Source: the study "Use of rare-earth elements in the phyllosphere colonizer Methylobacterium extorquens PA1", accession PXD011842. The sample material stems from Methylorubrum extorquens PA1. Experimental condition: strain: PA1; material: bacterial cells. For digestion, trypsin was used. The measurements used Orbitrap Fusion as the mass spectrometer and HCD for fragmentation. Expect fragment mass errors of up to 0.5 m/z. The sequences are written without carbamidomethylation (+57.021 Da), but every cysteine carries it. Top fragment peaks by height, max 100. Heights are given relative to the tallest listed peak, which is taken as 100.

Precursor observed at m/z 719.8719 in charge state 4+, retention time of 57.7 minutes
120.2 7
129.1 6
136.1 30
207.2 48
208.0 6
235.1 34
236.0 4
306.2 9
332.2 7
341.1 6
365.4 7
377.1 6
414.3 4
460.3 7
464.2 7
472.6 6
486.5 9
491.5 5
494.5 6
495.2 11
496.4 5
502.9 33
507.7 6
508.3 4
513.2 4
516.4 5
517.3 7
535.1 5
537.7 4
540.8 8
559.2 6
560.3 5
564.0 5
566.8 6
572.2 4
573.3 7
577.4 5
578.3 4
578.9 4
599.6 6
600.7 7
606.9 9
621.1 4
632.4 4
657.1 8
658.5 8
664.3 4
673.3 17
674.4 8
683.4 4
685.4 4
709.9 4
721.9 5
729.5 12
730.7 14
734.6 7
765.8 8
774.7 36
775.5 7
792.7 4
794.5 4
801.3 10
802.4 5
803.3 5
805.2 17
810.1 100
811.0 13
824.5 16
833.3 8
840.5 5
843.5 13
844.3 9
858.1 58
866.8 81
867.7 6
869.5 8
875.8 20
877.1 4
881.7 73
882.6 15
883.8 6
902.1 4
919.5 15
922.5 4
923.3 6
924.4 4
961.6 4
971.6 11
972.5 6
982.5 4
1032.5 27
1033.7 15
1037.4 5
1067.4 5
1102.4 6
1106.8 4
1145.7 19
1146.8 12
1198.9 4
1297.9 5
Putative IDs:
- AYATGPDKDLLLASDFNIKNPHYGQK - confident, 99%
PTMs: none | Chemical formula: C130H198N34O40 | Bond coverage: 15 of 25 | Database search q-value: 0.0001 | Precursor neutral mass: 2875.458 Da | Order not fixed by the main ion series: A1-Y2, P6-D9, S14-I18, G24-K26
Ion assignments: y3 (332.2), y4 (495.2), y5 (632.4), y6 (729.5), y7 (843.5), y8 (971.6), y8^2 (486.5), y13^2 (774.7), y14^2 (810.1), y15^2 (866.8), y21^3 (805.2), y22^3 (824.5), y23^3 (858.1), y24^3 (881.7), b2 (235.1), b3 (306.2), b9 (919.5), b10 (1032.5), b11 (1145.7), a2 (207.2), imm(F) (120.2), imm(Y) (136.1), y4 iso1 (496.4), y8 iso1 (972.5), b10 iso1 (1033.7), b11 iso1 (1146.8)